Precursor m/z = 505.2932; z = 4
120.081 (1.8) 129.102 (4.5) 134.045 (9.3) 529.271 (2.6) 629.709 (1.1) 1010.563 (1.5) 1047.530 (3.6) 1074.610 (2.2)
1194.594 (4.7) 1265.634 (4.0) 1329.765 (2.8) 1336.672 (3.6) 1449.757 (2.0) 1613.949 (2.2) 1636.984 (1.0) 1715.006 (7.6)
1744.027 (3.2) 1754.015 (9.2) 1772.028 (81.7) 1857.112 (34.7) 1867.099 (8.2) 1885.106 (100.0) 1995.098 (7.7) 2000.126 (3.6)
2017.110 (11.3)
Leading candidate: LQGNRIRSITKKAFTGLD - low
Precursor neutral mass: 2017.144 Da
Fragment matches:
imm F 120.081
y1 134.045
b14 1613.949
b15 1715.006
a16 1744.027
b16-H2O 1754.015
b16 1772.028
a17 1857.112
b17-H2O 1867.099
b17 1885.106

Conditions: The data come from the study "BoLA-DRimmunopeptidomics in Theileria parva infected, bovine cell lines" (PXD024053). Material from Bos taurus was analysed. Immunopeptidomics of Theileria parva-infected bovine lymphocyte cell lines with defined BoLA genotypes, to identify parasite peptides presented by BoLA-I and BoLA-DR as candidate T-cell antigens. These runs hold BoLA-DR (ILA-21) eluted peptides from individual cell lines, split into pooled odd and even HPLC fractions. Sample preparation did not include digestion with a protease.